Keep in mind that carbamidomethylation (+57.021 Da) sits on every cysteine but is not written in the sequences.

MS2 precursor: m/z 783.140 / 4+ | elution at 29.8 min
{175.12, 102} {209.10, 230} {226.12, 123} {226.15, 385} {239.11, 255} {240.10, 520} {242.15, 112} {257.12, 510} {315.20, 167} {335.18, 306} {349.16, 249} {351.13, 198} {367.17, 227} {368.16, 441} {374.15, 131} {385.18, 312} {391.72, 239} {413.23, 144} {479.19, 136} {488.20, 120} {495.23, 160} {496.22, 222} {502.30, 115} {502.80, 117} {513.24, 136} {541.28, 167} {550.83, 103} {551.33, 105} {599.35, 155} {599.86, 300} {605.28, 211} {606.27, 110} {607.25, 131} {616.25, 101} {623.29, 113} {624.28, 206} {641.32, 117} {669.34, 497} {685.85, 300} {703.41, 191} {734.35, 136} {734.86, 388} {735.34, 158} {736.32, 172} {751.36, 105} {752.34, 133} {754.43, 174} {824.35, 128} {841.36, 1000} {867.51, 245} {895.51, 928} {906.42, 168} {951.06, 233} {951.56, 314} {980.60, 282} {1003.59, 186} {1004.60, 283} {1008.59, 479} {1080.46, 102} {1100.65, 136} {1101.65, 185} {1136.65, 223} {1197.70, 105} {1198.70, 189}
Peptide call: RQQQQLLIQQQQQQQQQQPQQNHMS
Assignment confidence: 90%
Could also be: nothing close
Mods: none | Calculated mass: 3128.5282 Da | Bond coverage: 11 of 24 | From protein: Protein lin-7 homolog A (Lin7a, Q8JZS0) | Protein positions: 209-233 | Taxon: Mus musculus | Stretches of unproven order: R1-Q3, P19-Q20, H23-S25
Matched peaks: 374.15 (y3) | 488.20 (y4) | 616.25 (y5) | 841.36 (y7) | 413.23 (b3) | 541.28 (b4) | 669.34 (b5) | 335.18 (b5^2) | 391.72 (b6^2) | 895.51 (b7) | 1008.59 (b8) | 1136.65 (b9) | 824.35 (y7-NH3) | 1080.46 (y9-NH3) | 867.51 (a7) | 980.60 (a8) | 385.18 (int. QQQ) | 513.24 (int. QQQQ) | 605.28 (int. PQQNH) | 736.32 (int. PQQNHM)

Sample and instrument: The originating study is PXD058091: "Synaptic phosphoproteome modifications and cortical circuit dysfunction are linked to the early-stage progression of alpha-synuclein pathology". The sample derives from Mus musculus. Conditions of this sample: strain: C57; material: sensorimotor cortex homogenate; treatment: alpha-synuclein preformed fibrils; time: 3 months post-injection; extract: phosphopeptide enrichment (PolyMAC). For digestion, trypsin was used. The spectra come from Orbitrap Fusion Lumos, and fragmentation was by HCD.